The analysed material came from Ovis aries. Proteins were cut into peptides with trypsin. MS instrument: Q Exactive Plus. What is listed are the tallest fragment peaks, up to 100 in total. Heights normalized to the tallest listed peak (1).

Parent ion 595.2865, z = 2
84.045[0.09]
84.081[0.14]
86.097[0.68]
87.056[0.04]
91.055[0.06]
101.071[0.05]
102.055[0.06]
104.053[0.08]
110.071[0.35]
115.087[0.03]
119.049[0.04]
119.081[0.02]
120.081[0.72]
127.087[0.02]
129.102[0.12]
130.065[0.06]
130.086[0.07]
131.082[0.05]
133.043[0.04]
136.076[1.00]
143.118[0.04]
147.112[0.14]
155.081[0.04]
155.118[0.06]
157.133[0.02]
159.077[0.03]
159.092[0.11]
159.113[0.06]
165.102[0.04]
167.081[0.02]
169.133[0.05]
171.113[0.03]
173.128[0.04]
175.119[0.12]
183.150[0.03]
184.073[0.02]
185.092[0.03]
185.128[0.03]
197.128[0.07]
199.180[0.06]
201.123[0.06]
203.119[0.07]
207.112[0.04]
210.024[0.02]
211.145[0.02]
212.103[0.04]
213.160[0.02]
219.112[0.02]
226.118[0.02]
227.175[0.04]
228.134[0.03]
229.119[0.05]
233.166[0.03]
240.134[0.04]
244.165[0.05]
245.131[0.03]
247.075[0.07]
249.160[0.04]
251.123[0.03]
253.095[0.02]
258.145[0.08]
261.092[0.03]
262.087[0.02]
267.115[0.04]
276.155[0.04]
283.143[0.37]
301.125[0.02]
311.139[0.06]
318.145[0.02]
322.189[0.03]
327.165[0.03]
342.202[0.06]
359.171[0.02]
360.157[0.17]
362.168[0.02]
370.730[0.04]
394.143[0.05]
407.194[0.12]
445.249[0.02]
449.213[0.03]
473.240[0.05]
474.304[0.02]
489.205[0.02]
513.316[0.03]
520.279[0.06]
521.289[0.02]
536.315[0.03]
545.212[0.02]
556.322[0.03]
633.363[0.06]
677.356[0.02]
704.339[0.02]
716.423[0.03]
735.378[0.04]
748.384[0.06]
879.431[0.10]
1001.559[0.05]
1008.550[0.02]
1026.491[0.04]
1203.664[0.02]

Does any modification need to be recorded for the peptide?
No, nothing to report.

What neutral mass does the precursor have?
In daltons, 1188.558, from (m/z − 1.00728) × 2.

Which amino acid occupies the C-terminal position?
K (lysine).

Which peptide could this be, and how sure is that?
YFMDLLMEK
Confidence in the match: near certain, 99%
Alternatives: -

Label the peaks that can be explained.
84.05 -> imm. E-H2O, 84.08 -> imm. K-NH3, 86.10 -> imm. L/I, 102.06 -> imm. E, 104.05 -> imm. M, 120.08 -> imm. F, 129.10 -> y1-H2O, 130.09 -> y1-NH3, 136.08 -> imm. Y, 147.11 -> y1, 199.18 -> internal LL-CO, 201.12 -> internal DL-CO, 227.18 -> internal LL, 229.12 -> internal DL, 245.13 -> internal LM, 247.08 -> internal MD, 258.15 -> y2-H2O, 261.09 -> internal ME, 276.16 -> y2, 283.14 -> a2, 311.14 -> b2, 342.20 -> internal DLL, 360.16 -> internal MDL, 394.14 -> internal FMD, 407.19 -> y3, 473.24 -> internal MDLL, 520.28 -> y4, 633.36 -> y5, 748.38 -> y6, 879.43 -> y7, 1026.49 -> y8

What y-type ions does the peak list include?
y1, y2, y3, y4, y5, y6, y7 and y8.

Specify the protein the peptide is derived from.
Dynein axonemal heavy chain 17 (DNAH17, A0AC11BM36), residues 2440 to 2448 (shared; other genes: 1).

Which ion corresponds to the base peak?
Peak at m/z 136.076, assigned imm. Y: the immonium ion of tyrosine.

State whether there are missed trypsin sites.
Missed cleavages: none.